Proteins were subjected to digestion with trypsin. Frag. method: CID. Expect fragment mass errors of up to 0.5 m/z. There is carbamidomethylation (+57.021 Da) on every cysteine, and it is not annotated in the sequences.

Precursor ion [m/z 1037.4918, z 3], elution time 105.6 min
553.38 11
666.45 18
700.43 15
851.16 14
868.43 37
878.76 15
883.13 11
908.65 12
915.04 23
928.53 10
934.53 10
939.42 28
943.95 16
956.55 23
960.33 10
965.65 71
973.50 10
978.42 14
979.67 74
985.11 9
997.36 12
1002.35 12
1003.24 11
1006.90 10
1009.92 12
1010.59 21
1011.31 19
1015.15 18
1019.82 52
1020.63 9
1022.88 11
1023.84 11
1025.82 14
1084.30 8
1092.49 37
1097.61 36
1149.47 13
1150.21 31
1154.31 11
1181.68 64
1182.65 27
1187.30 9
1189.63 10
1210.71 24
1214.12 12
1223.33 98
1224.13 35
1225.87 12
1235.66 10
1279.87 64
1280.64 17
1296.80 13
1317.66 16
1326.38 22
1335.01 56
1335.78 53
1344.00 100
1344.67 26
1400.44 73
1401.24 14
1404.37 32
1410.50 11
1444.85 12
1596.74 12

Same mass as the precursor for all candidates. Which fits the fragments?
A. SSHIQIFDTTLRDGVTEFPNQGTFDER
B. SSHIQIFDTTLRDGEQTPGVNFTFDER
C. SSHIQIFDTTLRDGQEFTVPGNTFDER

The answer is B, SSHIQIFDTTLRDGEQTPGVNFTFDER. b and y ions matched: 14 for A, 19 for B and 14 for C.

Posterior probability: 90%
Ion assignments: b5 = 553.38, b6 = 666.45, b12^2 = 700.43, b15^2 = 851.16, b16^2 = 915.04, b8 or y7 = 928.53, y16^2 = 934.53, b17-H2O^2 = 956.55, b17^2 = 965.65, y25^3 or b26^3 = 979.67, y19^2 or b20^2 = 1092.49, y20^2 or b21^2 = 1149.47, y10 = 1181.68, y10 13C = 1182.65, y21^2 = 1223.33, y22^2 = 1279.87, y23^2 = 1344.00, y24^2 = 1400.44, b25^2 = 1404.37, y12 = 1410.50, y14 = 1596.74